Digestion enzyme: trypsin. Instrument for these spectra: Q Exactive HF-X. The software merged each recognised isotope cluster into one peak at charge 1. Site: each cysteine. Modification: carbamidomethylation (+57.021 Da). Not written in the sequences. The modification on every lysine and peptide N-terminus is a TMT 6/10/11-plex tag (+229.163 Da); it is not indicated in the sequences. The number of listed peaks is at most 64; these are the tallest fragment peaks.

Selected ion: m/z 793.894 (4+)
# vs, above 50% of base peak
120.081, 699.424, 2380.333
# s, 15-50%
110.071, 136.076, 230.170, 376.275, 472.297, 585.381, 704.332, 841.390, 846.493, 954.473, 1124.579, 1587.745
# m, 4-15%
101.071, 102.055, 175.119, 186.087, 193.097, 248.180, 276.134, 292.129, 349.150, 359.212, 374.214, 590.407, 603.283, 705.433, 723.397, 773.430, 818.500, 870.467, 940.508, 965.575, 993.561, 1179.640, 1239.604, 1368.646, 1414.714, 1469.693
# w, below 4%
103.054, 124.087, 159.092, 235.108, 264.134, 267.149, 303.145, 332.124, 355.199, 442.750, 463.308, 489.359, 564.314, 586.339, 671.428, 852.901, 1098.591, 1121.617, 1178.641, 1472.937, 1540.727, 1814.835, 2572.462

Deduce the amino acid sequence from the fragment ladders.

Neutral precursor mass: 3171.547 Da, from m/z 793.894 at charge 4+.

From the C-terminus, the y series, with water plus one proton (19.018) as its origin:
y1 175.119: +156.101 = R
y3 374.214: +199.095 = maybe A + Q; order not shown
y5 603.283: +229.069 = maybe D + N; order not shown
y6 704.332: +101.049 = T
y7 841.390: +137.058 = H
y8 954.473: +113.083 = L/I
y10 1124.579: +170.106 = maybe A + V, or G + L/I; order not shown
y11 1239.604: +115.025 = D
y12 1368.646: +129.042 = E
y13 1469.693: +101.047 = T
y14 1540.727: +71.034 = A
Gap between the last y ion and the whole peptide (MH+): 1631.83 = an unresolved gap

Starting from a proton (1.007), the b series reads from the N-terminus:
b1 359.212: +358.205 = E with the terminal +229.16
b2 472.297: +113.085 = L/I
b3 585.381: +113.084 = L/I
b4 699.424: +114.043 = N
b5 846.493: +147.069 = F
b6 993.561: +147.068 = F
b7 1121.617: +128.056 = Q
b8 1178.641: +57.024 = G

Joining the ladders at b 1178.641 and y 1540.727: 454.19 = an unresolved gap

So far the sequence reads ELLNFFQG[454.19 Da]ATED[170.106 Da]LHT[229.069 Da][199.095 Da]R, with masses in place of the unread parts. Mass does not tell L from I, so L stands for either.

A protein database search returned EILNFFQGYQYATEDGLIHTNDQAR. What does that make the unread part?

454.19 = YQY (calculated 454.185)
170.106 = GL (calculated 170.106)
229.069 = ND (calculated 229.070)
199.095 = QA (calculated 199.096)
Total: 3171.546 Da calculated, 3171.547 Da from the precursor.

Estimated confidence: firm, 99%
Assigned peaks:
120.081	imm F
699.424	b4
846.493	b5
841.390	y7
136.076	imm Y
230.170	tag ion
110.071	imm H
585.381	b3
704.332	y6
1124.579	y10
472.297	b2
954.473	y8
175.119	y1
101.071	imm Q
374.214	y3
818.500	a5
359.212	b1
993.561	b6
1469.693	y13
276.134	internal FQ
349.150	internal QGY
292.129	internal YQ
603.283	y5
186.087	internal QG
1239.604	y11
1368.646	y12
102.055	imm E
1178.641	b8
264.134	internal YQ-CO
1121.617	b7
1814.835	y16-NH3
1540.727	y14
671.428	a4
235.108	internal YA